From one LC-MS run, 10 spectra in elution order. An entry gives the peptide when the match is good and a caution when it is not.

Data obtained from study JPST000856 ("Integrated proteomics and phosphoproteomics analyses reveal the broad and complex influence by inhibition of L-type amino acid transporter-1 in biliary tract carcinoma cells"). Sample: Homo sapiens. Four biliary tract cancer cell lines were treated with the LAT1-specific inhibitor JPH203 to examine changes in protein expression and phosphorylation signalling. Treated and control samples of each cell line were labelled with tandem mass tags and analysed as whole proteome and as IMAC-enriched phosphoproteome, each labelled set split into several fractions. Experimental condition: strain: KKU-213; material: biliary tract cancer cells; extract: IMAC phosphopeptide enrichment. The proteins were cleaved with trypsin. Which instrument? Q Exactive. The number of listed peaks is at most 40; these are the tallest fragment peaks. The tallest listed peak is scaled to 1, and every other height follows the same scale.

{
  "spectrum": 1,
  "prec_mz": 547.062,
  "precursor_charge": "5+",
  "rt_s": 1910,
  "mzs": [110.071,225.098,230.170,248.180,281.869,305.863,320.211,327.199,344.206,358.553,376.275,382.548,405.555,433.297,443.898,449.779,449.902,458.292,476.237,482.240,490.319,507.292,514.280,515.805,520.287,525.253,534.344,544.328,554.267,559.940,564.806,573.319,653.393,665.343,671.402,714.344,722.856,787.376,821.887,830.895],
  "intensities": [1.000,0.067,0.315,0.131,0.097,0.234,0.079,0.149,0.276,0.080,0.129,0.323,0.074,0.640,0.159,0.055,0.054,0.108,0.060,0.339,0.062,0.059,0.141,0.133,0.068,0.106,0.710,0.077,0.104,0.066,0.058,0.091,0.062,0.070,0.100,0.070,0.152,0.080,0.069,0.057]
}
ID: [+229.1629]-GRK[+229.1629]DDDS[+79.9663]DDESQSSHTGK[+229.1629], confident
Intensity explained: 73% | Bonds covered: 7 of 17 | From protein: E3 UFM1-protein ligase 1 (UFL1, O94874)
Peak assignments: 110.071: immonium H, 225.098: internal-SH, 230.170: cleaved tag, 305.863: b(4)+++, 327.199: y(4)-H2O++, 344.206: b(5)+++, 376.275: y(1), 382.548: b(6)+++, 433.297: y(2), 449.779: b(4)-NH3++, 458.292: b(4)++, 507.292: b(5)-NH3++, 515.805: b(5)++, 534.344: y(3), 564.806: b(6)-NH3++, 573.319: b(6)++, 653.393: y(4)-H2O, 665.343: b(8)-H3PO4++, 671.402: y(4), 722.856: b(9)-H3PO4++, 787.376: b(10)-H3PO4++, 830.895: b(11)-H3PO4++

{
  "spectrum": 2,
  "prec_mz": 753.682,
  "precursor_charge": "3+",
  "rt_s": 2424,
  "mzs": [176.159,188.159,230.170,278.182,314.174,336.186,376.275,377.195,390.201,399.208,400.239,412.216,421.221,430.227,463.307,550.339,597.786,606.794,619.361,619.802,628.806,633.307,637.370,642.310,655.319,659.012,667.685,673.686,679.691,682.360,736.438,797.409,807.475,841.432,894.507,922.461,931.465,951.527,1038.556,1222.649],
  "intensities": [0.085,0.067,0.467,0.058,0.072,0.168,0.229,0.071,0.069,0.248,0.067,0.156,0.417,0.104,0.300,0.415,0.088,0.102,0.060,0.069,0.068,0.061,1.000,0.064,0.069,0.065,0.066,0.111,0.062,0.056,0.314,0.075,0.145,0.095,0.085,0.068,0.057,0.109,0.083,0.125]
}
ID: [+229.1629]-T[+79.9663]SRDTS[+79.9663]PSSGSAVSSSK[+229.1629], unlikely or [+229.1629]-TS[+79.9663]RDTS[+79.9663]PSSGSAVSSSK[+229.1629], unlikely or [+229.1629]-T[+79.9663]SRDTSPS[+79.9663]SGSAVSSSK[+229.1629], unlikely or [+229.1629]-TS[+79.9663]RDTSPS[+79.9663]SGSAVSSSK[+229.1629], unlikely
From protein: Periphilin-1 (PPHLN1, Q8NEY8)
Peak assignments, taking the likeliest candidate: 230.170: cleaved tag, 336.186: b(4)-H3PO4++, 376.275: y(1), 400.239: b(2)-H3PO4, 463.307: y(2), 550.339: y(3), 619.361: y(4)-H2O, 637.370: y(4), 736.438: y(5), 807.475: y(6), 894.507: y(7), 951.527: y(8), 1038.556: y(9), 1222.649: y(11)

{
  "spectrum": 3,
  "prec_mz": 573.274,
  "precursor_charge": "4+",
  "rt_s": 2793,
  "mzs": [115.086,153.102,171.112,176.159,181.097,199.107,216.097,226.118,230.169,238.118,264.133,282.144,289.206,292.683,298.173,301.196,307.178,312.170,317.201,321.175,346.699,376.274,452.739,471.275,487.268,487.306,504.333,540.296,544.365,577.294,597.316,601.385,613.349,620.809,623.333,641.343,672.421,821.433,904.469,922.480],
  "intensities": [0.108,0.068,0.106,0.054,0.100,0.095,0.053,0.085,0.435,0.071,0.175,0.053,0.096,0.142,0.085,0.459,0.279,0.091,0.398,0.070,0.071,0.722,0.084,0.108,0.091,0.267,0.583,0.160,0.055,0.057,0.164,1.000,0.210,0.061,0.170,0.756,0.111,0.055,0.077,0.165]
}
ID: [+229.1629]-SPGS[+79.9663]TPTT[+79.9663]PTSSQAPQK[+229.1629], unlikely or [+229.1629]-SPGST[+79.9663]PTT[+79.9663]PTSSQAPQK[+229.1629], unlikely or [+229.1629]-SPGS[+79.9663]TPTTPTS[+79.9663]SQAPQK[+229.1629], unlikely or [+229.1629]-SPGS[+79.9663]TPT[+79.9663]TPTSSQAPQK[+229.1629], unlikely
Peak assignments, taking the likeliest candidate: 171.112: internal-TP-CO, 181.097: internal-TP-H2O, 199.107: internal-TP, 216.097: internal-SQ, 226.118: internal-PQ, 230.169: cleaved tag, 289.206: a(1), 292.683: y(3)-NH3++, 301.196: y(3)++, 317.201: b(1), 376.274: y(1), 471.275: b(3), 487.306: y(2)-NH3, 504.333: y(2), 540.296: b(4)-H3PO4, 601.385: y(3), 641.343: b(5)-H3PO4, 672.421: y(4)

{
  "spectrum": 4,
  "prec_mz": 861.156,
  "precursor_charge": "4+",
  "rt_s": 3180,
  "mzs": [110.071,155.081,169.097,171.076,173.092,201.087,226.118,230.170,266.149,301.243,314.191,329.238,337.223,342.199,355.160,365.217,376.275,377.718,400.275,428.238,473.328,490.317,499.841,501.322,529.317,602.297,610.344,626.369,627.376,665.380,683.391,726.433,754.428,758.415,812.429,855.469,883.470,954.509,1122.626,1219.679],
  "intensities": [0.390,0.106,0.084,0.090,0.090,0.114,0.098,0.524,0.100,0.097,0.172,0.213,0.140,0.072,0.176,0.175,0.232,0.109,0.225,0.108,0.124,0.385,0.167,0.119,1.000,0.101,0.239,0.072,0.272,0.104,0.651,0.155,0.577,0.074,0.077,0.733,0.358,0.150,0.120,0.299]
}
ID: [+229.1629]-VAEPGAEATS[+79.9663]STGEESGSEHPPAVPMHNK[+229.1629], unlikely or [+229.1629]-VAEPGAEATSSTGEES[+79.9663]GSEHPPAVPMHNK[+229.1629], unlikely or [+229.1629]-VAEPGAEATSS[+79.9663]TGEESGSEHPPAVPMHNK[+229.1629], unlikely or [+229.1629]-VAEPGAEATSSTGEESGS[+79.9663]EHPPAVPMHNK[+229.1629], unlikely
Peak assignments, taking the likeliest candidate: 110.071: immonium H, 155.081: internal-PG, 169.097: internal-PA, 173.092: internal-AT, 201.087: internal-AE, 226.118: internal-PGA, 230.170: cleaved tag, 266.149: internal-PPA, 301.243: a(1), 314.191: y(3)++, 329.238: b(1), 355.160: internal-AEPG, 365.217: internal-PPAV, 376.275: y(1), 400.275: b(2), 428.238: y(5)++, 490.317: y(2), 501.322: a(3), 529.317: b(3), 610.344: y(9)++, 626.369: b(4), 627.376: y(3), 665.380: b(5)-H2O, 683.391: b(5), 726.433: a(6), 754.428: b(6), 758.415: y(4), 855.469: y(5), 883.470: b(7), 954.509: b(8), 1122.626: y(8), 1219.679: y(9)

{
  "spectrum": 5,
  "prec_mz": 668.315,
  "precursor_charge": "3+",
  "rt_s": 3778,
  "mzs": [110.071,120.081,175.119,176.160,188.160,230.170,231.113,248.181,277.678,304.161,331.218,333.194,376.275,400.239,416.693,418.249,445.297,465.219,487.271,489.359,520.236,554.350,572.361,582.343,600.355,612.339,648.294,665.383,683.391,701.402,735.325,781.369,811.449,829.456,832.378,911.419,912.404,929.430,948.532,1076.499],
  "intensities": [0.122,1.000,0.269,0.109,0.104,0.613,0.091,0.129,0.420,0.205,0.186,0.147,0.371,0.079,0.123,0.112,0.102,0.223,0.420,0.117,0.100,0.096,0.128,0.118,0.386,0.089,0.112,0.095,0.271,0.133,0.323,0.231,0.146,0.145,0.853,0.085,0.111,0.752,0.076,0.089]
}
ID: [+229.1629]-TSS[+79.9663]LTQFPPSQSEER, probable
Intensity explained: 71% | Bonds covered: 10 of 14 | From protein: Ran-binding protein 3 (RANBP3, Q9H6Z4)
Peak assignments: 120.081: immonium F, 175.119: y(1), 230.170: cleaved tag, 304.161: y(2), 331.218: b(1), 400.239: b(2)-H2O, 416.693: y(7)++, 418.249: b(2), 465.219: y(8)++, 487.271: b(3)-H3PO4, 520.236: y(4), 600.355: b(4)-H3PO4, 648.294: y(5), 701.402: b(5)-H3PO4, 735.325: y(6), 781.369: b(5)-H2O, 829.456: b(6)-H3PO4, 832.378: y(7), 911.419: y(8)-H2O, 912.404: y(8)-NH3, 929.430: y(8), 1076.499: y(9)

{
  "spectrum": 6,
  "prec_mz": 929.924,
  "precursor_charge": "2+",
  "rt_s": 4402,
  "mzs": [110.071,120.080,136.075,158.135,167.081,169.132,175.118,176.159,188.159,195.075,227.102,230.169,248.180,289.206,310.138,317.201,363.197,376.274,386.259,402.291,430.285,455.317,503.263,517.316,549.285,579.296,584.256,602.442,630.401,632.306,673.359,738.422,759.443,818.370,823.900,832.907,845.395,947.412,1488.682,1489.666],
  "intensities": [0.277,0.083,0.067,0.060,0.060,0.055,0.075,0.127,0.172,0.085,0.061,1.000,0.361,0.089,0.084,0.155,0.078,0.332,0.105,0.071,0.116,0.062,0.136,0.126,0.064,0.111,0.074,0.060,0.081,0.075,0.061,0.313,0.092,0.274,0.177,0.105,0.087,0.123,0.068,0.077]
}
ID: [+229.1629]-SLSLESTDRGS[+79.9663]WDP, unlikely or [+229.1629]-SLSLES[+79.9663]TDRGSWDP, unlikely or [+229.1629]-SLSLEST[+79.9663]DRGSWDP, unlikely
From protein: Serine/threonine-protein kinase MRCK alpha (CDC42BPA, Q5VT25)
Peak assignments, taking the likeliest candidate: 230.169: cleaved tag, 289.206: a(1), 317.201: b(1), 402.291: a(2), 430.285: b(2), 517.316: b(3), 630.401: b(4), 759.443: b(5)

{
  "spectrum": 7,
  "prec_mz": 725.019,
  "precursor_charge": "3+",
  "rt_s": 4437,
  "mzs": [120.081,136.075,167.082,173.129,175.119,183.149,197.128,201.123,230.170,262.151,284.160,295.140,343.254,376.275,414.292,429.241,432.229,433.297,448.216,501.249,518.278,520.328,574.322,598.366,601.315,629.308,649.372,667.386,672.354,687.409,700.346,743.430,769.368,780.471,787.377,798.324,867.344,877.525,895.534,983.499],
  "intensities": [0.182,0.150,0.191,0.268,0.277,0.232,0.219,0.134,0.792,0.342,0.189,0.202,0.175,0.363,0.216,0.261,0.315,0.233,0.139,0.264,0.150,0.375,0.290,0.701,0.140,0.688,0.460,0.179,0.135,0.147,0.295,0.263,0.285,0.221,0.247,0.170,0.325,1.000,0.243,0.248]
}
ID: [+229.1629]-SDS[+79.9663]QASLTVPLS[+79.9663]PQVVR, confident
Intensity explained: 47% | Bonds covered: 4 of 16 | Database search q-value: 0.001 | From protein: Guanine nucleotide exchange protein SMCR8 (SMCR8, Q8TEV9)
Peak assignments: 175.119: y(1), 230.170: cleaved tag, 432.229: b(2), 501.249: b(3)-H3PO4, 598.366: y(5), 629.308: b(4)-H3PO4, 667.386: y(6)-H3PO4, 700.346: b(5)-H3PO4, 780.471: y(7)-H3PO4, 787.377: b(6)-H3PO4, 798.324: b(5), 867.344: b(6)-H2O, 877.525: y(8)-H3PO4

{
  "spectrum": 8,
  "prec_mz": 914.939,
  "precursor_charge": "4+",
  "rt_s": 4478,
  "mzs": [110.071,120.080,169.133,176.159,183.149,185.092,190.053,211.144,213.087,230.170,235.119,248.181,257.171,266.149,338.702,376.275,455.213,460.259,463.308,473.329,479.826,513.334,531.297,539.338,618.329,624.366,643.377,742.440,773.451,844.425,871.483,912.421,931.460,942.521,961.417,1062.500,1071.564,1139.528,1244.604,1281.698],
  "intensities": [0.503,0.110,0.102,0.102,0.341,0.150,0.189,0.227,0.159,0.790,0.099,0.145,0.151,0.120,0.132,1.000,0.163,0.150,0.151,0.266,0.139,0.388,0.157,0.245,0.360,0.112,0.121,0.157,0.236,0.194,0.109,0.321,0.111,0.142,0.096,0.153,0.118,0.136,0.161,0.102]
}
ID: [+229.1629]-TEASPESMLS[+79.9663]PSHGSNPIEDPLEAETQHK[+229.1629], probable
Intensity explained: 75% | Bonds covered: 14 of 28 | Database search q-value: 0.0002 | From protein: Bromodomain-containing protein 8 (BRD8, Q9H0E9)
Peak assignments: 110.071: immonium H, 183.149: internal-PI-CO, 185.092: internal-SP, 211.144: internal-PI, 213.087: internal-DP, 230.170: cleaved tag, 257.171: y(2)++, 376.275: y(1), 455.213: internal-PIED, 460.259: b(2), 513.334: y(2), 531.297: b(3), 618.329: b(4), 624.366: y(3)-NH3, 742.440: y(4), 844.425: b(6), 871.483: y(5), 912.421: b(16)-H3PO4++, 931.460: b(7), 942.521: y(6), 961.417: b(16)++, 1062.500: b(8), 1071.564: y(7), 1139.528: b(20)-H3PO4++, 1244.604: b(10)-H3PO4, 1281.698: y(9)

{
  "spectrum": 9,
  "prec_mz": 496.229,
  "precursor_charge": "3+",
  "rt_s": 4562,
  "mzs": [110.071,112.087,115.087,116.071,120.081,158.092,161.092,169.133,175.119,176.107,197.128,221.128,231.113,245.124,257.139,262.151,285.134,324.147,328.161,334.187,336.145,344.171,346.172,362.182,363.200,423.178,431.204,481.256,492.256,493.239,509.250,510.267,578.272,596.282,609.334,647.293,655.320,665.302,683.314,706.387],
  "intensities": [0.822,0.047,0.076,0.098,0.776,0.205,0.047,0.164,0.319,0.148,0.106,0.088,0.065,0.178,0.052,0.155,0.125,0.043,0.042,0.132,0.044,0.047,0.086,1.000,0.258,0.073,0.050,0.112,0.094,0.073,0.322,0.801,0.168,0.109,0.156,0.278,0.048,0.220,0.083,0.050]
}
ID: [+42.0106]-S[+79.9663]IHFSSPVFTSR, probable or [+42.0106]-SIHFSS[+79.9663]PVFTSR, unlikely
Intensity explained: 77% | Bonds covered: 6 of 11 | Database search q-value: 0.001 | From protein: Keratin, type II cytoskeletal 7 (KRT7, P08729)
Peak assignments, taking the likeliest candidate: 110.071: immonium H, 112.087: immonium R-NH3, 120.081: immonium F, 158.092: y(1)-NH3, 169.133: internal-PV-CO, 175.119: y(1), 197.128: internal-PV, 245.124: y(2)-NH3, 257.139: internal-HF-CO, 262.151: y(2), 285.134: internal-HF, 346.172: y(3)-NH3, 362.182: b(3)-H3PO4, 363.200: y(3), 492.256: y(4)-H2O, 493.239: y(4)-NH3, 509.250: b(4)-H3PO4, 510.267: y(4), 596.282: b(5)-H3PO4, 609.334: y(5), 683.314: b(6)-H3PO4, 706.387: y(6)

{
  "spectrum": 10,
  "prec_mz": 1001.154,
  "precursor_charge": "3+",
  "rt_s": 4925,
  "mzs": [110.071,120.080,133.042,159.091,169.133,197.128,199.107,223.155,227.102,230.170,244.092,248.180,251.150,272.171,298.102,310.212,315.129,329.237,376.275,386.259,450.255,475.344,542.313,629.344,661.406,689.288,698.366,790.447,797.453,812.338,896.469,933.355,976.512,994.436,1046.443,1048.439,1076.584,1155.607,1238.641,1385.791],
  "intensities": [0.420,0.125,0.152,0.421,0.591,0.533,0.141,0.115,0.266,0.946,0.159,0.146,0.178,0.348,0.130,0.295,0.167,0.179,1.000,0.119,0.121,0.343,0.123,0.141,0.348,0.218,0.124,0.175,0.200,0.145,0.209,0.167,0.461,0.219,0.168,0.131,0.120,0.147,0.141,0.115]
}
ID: [+229.1629]-VGSS[+79.9663]SSESC[+57.0215]AQDLPVLVGEEGEVK[+229.1629], unlikely or [+229.1629]-VGSSSS[+79.9663]ESC[+57.0215]AQDLPVLVGEEGEVK[+229.1629], unlikely or [+229.1629]-VGSSS[+79.9663]SESC[+57.0215]AQDLPVLVGEEGEVK[+229.1629], unlikely or [+229.1629]-VGS[+79.9663]SSSESC[+57.0215]AQDLPVLVGEEGEVK[+229.1629], unlikely
Peak assignments, taking the likeliest candidate: 133.042: immonium C(cam), 230.170: cleaved tag, 310.212: internal-LPV, 315.129: internal-AQD, 329.237: b(1), 376.275: y(1), 386.259: b(2), 475.344: y(2), 542.313: b(4)-H3PO4, 629.344: b(5)-H3PO4, 661.406: y(4), 790.447: y(5), 976.512: y(7)